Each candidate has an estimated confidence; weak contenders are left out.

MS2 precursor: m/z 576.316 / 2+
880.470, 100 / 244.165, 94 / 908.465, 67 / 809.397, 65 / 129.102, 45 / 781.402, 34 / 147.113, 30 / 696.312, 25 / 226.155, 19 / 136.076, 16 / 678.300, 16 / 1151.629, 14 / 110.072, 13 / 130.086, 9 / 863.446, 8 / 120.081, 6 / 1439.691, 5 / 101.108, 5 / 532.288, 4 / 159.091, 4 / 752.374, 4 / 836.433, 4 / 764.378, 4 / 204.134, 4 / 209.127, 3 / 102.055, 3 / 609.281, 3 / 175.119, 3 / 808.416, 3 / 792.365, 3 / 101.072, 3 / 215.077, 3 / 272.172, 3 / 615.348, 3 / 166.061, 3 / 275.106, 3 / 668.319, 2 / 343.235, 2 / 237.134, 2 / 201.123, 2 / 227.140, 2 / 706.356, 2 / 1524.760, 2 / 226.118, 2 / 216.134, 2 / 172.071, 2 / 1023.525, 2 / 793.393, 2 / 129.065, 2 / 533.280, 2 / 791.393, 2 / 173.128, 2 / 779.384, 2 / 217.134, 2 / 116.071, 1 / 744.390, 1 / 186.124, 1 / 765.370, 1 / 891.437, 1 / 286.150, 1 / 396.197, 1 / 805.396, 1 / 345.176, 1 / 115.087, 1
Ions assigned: 147.113 y1; 244.165 y2; 343.235 y3; 609.281 b5; 696.312 b6; 809.397 b7; 908.465 b8; 129.102 y1-H2O; 130.086 y1-NH3; 226.155 y2-H2O; 227.140 y2-NH3; 678.300 b6-H2O; 791.393 b7-H2O; 792.365 b7-NH3; 396.197 b7-H2O^2; 891.437 b8-NH3; 668.319 a6; 781.402 a7; 880.470 a8; 1151.629 p; 173.128 internal-SL-CO; 201.123 internal-SL; 101.108 imm K; 136.076 imm Y
Candidates: {"RMGTYSLVPK": 0.99}
Modifications: none; Elemental formula: C51H86N14O14S; Theoretical neutral mass: 1150.6169 Da; Backbone bonds with an ion: 5 of 9; Protein match: Histone-lysine N-methyltransferase EHMT1 (EHMT1, Q9H9B1); Protein's organism: Homo sapiens; Neutral mass: 1150.617 Da; Stretches of unproven order: R1-Y5

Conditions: The sample derives from Homo sapiens. Affinity-based chemoproteomics was used to find protein targets of the G9a/GLP inhibitor UNC0638 and its inactive control UNC0737. A biotinylated UNC0638 analogue on streptavidin beads enriched binders from MCF7 or PBMC lysates pre-incubated with DMSO, UNC0638 or UNC0737 as competitors. Sample conditions: strain: MCF7; material: whole cell lysate; extract: affinity pull-down on immobilised UNC0965 (biotinylated UNC0638). The protease here was trypsin. Recorded on Q Exactive. Processing: isotope clusters collapsed and converted to charge 1; other peaks left as measured.